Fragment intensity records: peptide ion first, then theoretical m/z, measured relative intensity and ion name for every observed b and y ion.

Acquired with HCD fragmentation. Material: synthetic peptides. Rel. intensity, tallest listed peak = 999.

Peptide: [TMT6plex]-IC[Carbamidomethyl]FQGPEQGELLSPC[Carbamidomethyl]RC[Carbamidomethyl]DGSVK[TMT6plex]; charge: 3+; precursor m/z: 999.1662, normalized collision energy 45
mz:343.254 | height:859 | label:b1
mz:376.276 | height:709 | label:y1
mz:475.344 | height:100 | label:y2
mz:503.285 | height:999 | label:b2
mz:562.376 | height:70 | label:y3
mz:619.398 | height:480 | label:y4
mz:650.353 | height:360 | label:b3
mz:654.324 | height:60 | label:y9^2
mz:734.425 | height:90 | label:y5
mz:778.412 | height:609 | label:b4
mz:810.924 | height:30 | label:y12^2
mz:835.433 | height:480 | label:b5
mz:894.455 | height:140 | label:y6
mz:1061.529 | height:140 | label:b7
mz:1081.033 | height:30 | label:y17^2
mz:1217.561 | height:30 | label:b19^2
mz:1246.609 | height:60 | label:b9
mz:1307.640 | height:70 | label:y9
mz:1375.651 | height:90 | label:b10
mz:1394.672 | height:30 | label:y10
mz:1806.904 | height:30 | label:y14

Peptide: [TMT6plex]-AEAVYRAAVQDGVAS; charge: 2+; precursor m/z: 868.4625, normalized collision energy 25
mz:177.087 | height:20 | label:y2
mz:301.207 | height:30 | label:b1
mz:430.250 | height:60 | label:b2
mz:501.287 | height:20 | label:b3
mz:531.301 | height:10 | label:b8^2
mz:576.262 | height:30 | label:y6
mz:580.835 | height:20 | label:b9^2
mz:600.355 | height:30 | label:b4
mz:644.864 | height:40 | label:b10^2
mz:675.331 | height:20 | label:y7
mz:702.378 | height:999 | label:b11^2
mz:730.888 | height:80 | label:b12^2
mz:763.419 | height:10 | label:b5
mz:780.423 | height:559 | label:b13^2
mz:815.941 | height:500 | label:b14^2
mz:919.520 | height:10 | label:b6
mz:973.506 | height:10 | label:y10
mz:1061.594 | height:10 | label:b8
mz:1136.569 | height:20 | label:y11
mz:1160.662 | height:20 | label:b9
mz:1235.638 | height:20 | label:y12
mz:1306.675 | height:30 | label:y13

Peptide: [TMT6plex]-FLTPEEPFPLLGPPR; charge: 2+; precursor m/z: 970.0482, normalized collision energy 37
mz:175.119 | height:40 | label:y1
mz:272.172 | height:20 | label:y2
mz:369.224 | height:120 | label:y3
mz:377.239 | height:909 | label:b1
mz:426.246 | height:170 | label:y4
mz:490.323 | height:789 | label:b2
mz:539.330 | height:80 | label:y5
mz:591.370 | height:789 | label:b3
mz:652.414 | height:20 | label:y6
mz:749.467 | height:150 | label:y7
mz:817.466 | height:140 | label:b5
mz:896.535 | height:30 | label:y8
mz:946.508 | height:290 | label:b6
mz:993.588 | height:699 | label:y9
mz:1043.561 | height:20 | label:b7
mz:1122.631 | height:190 | label:y10
mz:1190.630 | height:130 | label:b8
mz:1251.673 | height:60 | label:y11
mz:1348.726 | height:999 | label:y12
mz:1400.766 | height:40 | label:b10
mz:1449.774 | height:250 | label:y13
mz:1513.850 | height:30 | label:b11
mz:1562.858 | height:240 | label:y14
mz:1570.872 | height:30 | label:b12

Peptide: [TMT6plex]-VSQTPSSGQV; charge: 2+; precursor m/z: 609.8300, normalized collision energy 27
mz:118.086 | height:20 | label:y1
mz:246.145 | height:100 | label:y2
mz:303.166 | height:70 | label:y3
mz:329.239 | height:40 | label:b1
mz:390.198 | height:50 | label:y4
mz:416.271 | height:20 | label:b2
mz:544.329 | height:130 | label:b3
mz:574.283 | height:270 | label:y6
mz:645.377 | height:999 | label:b4
mz:675.331 | height:20 | label:y7
mz:829.462 | height:280 | label:b6
mz:916.494 | height:220 | label:b7
mz:973.515 | height:160 | label:b8
mz:1101.574 | height:50 | label:b9

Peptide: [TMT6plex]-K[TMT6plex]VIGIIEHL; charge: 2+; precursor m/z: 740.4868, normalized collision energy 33
mz:269.161 | height:629 | label:y2
mz:398.203 | height:190 | label:y3
mz:428.805 | height:50 | label:b4^2
mz:485.347 | height:220 | label:b5^2
mz:511.287 | height:100 | label:y4
mz:541.889 | height:260 | label:b6^2
mz:587.428 | height:80 | label:b1
mz:606.410 | height:999 | label:b7^2
mz:624.372 | height:10 | label:y5
mz:674.939 | height:789 | label:b8^2
mz:681.393 | height:50 | label:y6
mz:686.497 | height:80 | label:b2
mz:794.477 | height:20 | label:y7
mz:799.581 | height:100 | label:b3
mz:856.602 | height:60 | label:b4
mz:893.545 | height:20 | label:y8
mz:969.686 | height:190 | label:b5
mz:1082.770 | height:200 | label:b6
mz:1211.813 | height:450 | label:b7

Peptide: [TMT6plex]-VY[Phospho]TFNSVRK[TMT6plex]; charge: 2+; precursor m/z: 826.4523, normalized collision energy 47
mz:329.239 | height:879 | label:b1
mz:376.276 | height:999 | label:y1
mz:532.377 | height:170 | label:y2
mz:572.268 | height:330 | label:b2
mz:631.445 | height:80 | label:y3
mz:673.316 | height:170 | label:b3
mz:718.477 | height:100 | label:y4
mz:820.384 | height:70 | label:b4
mz:832.520 | height:100 | label:y5
mz:934.427 | height:120 | label:b5
mz:979.589 | height:70 | label:y6
mz:1120.528 | height:80 | label:b7

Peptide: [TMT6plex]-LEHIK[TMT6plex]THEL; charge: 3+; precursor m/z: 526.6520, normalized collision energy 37
mz:132.102 | height:50 | label:y1
mz:261.145 | height:20 | label:y2
mz:305.182 | height:260 | label:b3^2
mz:343.254 | height:120 | label:b1
mz:361.724 | height:40 | label:b4^2
mz:398.203 | height:230 | label:y3
mz:428.758 | height:70 | label:y5^2
mz:472.297 | height:500 | label:b2
mz:485.300 | height:50 | label:y6^2
mz:499.251 | height:100 | label:y4
mz:540.352 | height:999 | label:b5^2
mz:553.830 | height:60 | label:y7^2
mz:590.876 | height:549 | label:b6^2
mz:609.356 | height:559 | label:b3
mz:659.406 | height:130 | label:b7^2
mz:722.440 | height:100 | label:b4
mz:723.927 | height:20 | label:b8^2
mz:856.509 | height:120 | label:y5
mz:969.593 | height:20 | label:y6